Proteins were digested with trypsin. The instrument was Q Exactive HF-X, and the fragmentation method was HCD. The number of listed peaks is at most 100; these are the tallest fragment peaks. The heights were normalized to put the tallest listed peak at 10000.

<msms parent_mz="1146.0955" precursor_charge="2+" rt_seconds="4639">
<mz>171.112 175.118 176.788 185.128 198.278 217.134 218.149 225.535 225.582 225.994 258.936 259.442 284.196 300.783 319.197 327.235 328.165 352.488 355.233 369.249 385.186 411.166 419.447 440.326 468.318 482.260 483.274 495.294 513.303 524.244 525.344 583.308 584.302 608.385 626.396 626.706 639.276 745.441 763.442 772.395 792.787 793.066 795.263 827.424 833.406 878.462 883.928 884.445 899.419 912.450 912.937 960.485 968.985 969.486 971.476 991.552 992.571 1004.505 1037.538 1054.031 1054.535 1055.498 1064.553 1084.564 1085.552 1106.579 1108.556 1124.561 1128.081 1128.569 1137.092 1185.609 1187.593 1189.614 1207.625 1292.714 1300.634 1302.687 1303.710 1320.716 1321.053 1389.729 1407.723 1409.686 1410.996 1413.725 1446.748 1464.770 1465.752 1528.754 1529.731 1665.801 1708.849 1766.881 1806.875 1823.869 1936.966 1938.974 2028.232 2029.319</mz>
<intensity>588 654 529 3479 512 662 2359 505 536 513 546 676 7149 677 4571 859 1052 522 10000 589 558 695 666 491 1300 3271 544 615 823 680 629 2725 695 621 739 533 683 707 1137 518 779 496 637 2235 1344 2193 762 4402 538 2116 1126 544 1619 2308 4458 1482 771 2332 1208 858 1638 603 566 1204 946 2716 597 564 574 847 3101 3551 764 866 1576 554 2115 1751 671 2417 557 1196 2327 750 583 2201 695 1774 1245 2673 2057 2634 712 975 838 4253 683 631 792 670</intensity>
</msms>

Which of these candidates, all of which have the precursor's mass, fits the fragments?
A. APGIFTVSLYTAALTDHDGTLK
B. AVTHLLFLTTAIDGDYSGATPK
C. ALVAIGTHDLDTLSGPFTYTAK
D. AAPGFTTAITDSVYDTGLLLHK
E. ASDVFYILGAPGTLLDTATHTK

The answer is C, ALVAIGTHDLDTLSGPFTYTAK. b and y ions that find a matching peak: 1 for A, 1 for B, 37 for C, 0 for D and 1 for E.

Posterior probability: 99%
Annotation: {"171.112": "internal VA", "185.128": "b(2)", "218.149": "y(2)", "284.196": "b(3)", "319.197": "y(3)", "355.233": "b(4)", "468.318": "b(5)", "482.260": "y(4)", "525.344": "b(6)", "583.308": "y(5)", "584.302": "y(11)-H2O(2+)", "608.385": "b(7)-H2O", "626.396": "b(7)", "745.441": "b(8)-H2O", "763.442": "b(8)", "772.395": "b(16)-H2O(2+)", "827.424": "y(7)", "833.406": "y(15)(2+)", "878.462": "b(9)", "883.928": "y(16)(2+)", "884.445": "y(8)", "912.450": "y(17)(2+)", "960.485": "y(18)-NH3(2+)", "968.985": "y(18)(2+)", "969.486": "y(18)(2+) 13C", "971.476": "y(9)", "991.552": "b(10)", "1004.505": "y(19)(2+)", "1037.538": "b(20)(2+)", "1054.031": "y(20)(2+)", "1054.535": "y(20)(2+) 13C", "1084.564": "y(10)", "1106.579": "b(11)", "1137.092": "precursor-H2O(2+)", "1185.609": "y(11)", "1189.614": "b(12)-H2O", "1207.625": "b(12)", "1292.714": "a(13)", "1300.634": "y(12)", "1302.687": "b(13)-H2O", "1320.716": "b(13)", "1389.729": "b(14)-H2O", "1407.723": "b(14)", "1413.725": "y(13)", "1446.748": "b(15)-H2O", "1464.770": "b(15)", "1528.754": "y(14)", "1665.801": "y(15)", "1766.881": "y(16)", "1806.875": "y(17)-NH3", "1823.869": "y(17)", "1936.966": "y(18)"}